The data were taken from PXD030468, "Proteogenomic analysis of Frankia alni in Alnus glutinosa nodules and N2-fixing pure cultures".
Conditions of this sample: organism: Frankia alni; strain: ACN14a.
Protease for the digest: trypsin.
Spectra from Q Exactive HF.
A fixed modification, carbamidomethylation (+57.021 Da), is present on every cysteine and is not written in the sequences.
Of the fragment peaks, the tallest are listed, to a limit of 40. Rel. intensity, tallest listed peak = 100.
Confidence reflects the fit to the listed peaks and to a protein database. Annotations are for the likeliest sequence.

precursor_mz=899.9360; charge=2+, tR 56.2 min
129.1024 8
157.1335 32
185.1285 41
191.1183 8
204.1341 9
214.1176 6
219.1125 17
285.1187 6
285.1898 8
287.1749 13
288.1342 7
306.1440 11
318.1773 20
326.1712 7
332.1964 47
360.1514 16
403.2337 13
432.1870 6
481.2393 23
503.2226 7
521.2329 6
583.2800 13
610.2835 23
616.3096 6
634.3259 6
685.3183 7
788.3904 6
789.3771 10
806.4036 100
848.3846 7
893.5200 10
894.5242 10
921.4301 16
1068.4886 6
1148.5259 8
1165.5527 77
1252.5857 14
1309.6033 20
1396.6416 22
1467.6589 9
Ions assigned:
* 204.1341 = y2
* 610.2835 = y5
* 806.4036 = y7
* 921.4301 = y8
* 1165.5527 = y10
* 583.2800 = y10^2
* 1252.5857 = y11
* 1309.6033 = y12
* 1396.6416 = y13
* 185.1285 = b2
* 332.1964 = b3
* 403.2337 = b4
* 129.1024 = y1-H2O
* 788.3904 = y7-H2O
* 789.3771 = y7-NH3
* 1148.5259 = y10-NH3
* 616.3096 = b7-H2O
* 157.1335 = a2
* 191.1183 = internal FA-CO
* 219.1125 = internal FA
* 288.1342 = internal FAS-H2O
* 306.1440 = internal FAS
Peptide: AIFASGSPFDPVQYDGK (prob. 99%)
Mods: none
Molecular formula: C83H119N19O26
Error: +0.0 ppm
Intensity explained: 75%
Backbone bonds with an ion: 10 of 16
Order not fixed by the main ion series: A1-I2, P8-F9, P11-V12, Q13-D15, G16-K17